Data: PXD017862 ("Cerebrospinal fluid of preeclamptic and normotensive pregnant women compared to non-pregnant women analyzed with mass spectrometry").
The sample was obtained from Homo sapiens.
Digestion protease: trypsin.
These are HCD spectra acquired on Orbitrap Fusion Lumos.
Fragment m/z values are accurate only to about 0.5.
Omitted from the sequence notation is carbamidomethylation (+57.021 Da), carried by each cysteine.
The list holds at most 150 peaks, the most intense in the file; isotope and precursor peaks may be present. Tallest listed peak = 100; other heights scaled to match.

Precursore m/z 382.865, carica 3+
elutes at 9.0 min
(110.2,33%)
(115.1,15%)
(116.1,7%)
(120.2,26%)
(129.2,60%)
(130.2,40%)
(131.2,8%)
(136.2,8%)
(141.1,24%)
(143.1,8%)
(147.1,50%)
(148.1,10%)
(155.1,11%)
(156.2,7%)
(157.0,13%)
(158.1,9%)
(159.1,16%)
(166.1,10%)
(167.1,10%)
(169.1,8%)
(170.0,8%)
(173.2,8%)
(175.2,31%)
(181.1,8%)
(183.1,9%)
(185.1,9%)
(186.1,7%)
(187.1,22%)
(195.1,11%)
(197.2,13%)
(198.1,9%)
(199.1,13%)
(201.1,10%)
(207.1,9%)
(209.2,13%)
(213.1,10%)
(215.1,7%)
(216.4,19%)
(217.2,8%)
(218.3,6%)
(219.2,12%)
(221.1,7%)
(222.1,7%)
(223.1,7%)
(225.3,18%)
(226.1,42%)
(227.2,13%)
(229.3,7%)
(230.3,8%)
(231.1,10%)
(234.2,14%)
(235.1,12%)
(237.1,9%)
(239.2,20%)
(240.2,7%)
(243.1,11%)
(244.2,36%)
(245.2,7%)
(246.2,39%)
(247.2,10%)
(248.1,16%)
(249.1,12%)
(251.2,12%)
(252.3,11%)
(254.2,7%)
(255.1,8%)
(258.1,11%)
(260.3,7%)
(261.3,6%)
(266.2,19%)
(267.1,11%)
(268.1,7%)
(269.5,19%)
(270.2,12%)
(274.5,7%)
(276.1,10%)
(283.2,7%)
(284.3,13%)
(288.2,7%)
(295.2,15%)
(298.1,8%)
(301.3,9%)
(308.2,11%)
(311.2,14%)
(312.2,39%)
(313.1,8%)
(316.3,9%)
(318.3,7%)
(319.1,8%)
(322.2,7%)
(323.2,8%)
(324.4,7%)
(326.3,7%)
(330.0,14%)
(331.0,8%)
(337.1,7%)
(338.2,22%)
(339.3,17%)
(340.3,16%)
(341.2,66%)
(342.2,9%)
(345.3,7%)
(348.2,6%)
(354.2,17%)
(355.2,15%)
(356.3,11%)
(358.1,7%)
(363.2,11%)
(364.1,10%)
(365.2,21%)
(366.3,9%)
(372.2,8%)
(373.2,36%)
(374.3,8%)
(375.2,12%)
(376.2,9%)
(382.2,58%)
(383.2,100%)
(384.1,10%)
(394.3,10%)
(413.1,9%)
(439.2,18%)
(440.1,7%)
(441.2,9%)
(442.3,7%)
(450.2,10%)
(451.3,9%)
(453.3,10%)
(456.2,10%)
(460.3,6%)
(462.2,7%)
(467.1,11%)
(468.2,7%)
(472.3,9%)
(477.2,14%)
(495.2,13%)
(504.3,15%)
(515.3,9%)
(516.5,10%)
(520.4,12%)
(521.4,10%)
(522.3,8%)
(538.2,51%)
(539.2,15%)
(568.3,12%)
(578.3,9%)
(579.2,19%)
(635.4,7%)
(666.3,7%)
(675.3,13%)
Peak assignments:
mz,ion
110.2,immonium H
120.2,immonium F
175.2,y1
226.1,b2
312.2,y2
338.2,y5++
373.2,b3
374.3,b3 M+1
441.2,y3
472.3,b4
538.2,y4
539.2,y4 M+1
675.3,y5
Potential peptides:
1) PQFVHPEHR (confidence 99%)
Calculated mass: 1145.5730 Da
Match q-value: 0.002
Organism: Homo sapiens
Observed mass: 1145.573 Da
Cleavage: one end was not made by the enzyme